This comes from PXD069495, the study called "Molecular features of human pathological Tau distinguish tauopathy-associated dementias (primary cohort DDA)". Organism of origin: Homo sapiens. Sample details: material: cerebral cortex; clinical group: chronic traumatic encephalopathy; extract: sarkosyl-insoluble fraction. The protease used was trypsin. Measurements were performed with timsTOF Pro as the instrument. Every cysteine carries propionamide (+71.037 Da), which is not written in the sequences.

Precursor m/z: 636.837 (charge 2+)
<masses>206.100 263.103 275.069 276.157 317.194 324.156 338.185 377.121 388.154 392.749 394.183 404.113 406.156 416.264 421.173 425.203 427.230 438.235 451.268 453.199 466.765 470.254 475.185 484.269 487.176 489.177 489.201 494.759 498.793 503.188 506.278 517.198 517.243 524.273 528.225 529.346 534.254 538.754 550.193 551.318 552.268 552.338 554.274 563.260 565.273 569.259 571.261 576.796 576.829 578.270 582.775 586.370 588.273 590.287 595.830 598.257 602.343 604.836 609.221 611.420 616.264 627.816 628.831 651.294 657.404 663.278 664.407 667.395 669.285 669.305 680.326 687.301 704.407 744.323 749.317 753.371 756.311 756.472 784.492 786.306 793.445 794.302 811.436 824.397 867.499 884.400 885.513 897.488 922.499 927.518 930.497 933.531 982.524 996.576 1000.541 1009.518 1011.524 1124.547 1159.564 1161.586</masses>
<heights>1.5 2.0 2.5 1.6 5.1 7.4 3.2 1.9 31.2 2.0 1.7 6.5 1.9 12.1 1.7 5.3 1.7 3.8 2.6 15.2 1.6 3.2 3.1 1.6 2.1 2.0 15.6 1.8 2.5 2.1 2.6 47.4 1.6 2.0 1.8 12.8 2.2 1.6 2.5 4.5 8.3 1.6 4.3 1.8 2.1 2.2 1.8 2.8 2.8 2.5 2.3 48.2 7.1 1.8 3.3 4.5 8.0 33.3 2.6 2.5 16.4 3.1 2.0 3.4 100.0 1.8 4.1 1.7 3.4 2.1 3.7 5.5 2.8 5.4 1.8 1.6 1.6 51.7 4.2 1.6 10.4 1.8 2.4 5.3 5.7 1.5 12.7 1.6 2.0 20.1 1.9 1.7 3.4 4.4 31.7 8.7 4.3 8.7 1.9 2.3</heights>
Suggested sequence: (fo)-LMDEVAGIVAAR 0.90
Modified residues: formylation on the N-terminus | Calculated monoisotopic mass: 1271.6544 Da | Intensity explained: 59% | Backbone bonds with an ion: 8 of 11 | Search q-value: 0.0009 | Protein: Cytosolic acyl coenzyme A thioester hydrolase (ACOT7, O00154) | Residues: 253-264 | Taxon: Homo sapiens | Observed mass: 1271.659 Da | Residues the ladder does not order: L1-M2, A10-R12
Peak assignments:
- y3 +AAR, 317.194
- y4 +V, 416.264
- y5 +I, 529.346
- y6 +G, 586.370
- y7 +A, 657.404
- y8 +V, 756.472
- y9 +E, 885.513
- y10 +D, 1000.541
- b3 +(fo)-LMD, 388.154
- b4 +E, 517.198
- b5 +V, 616.264
- b6 +A, 687.301
- b7 +G, 744.323
- y9-H2O, 867.499
- y10-H2O, 982.524
- b5-H2O, 598.257
- b6-H2O, 669.285
- a4, 489.201
- a5, 588.273
- internal MDEV, 475.185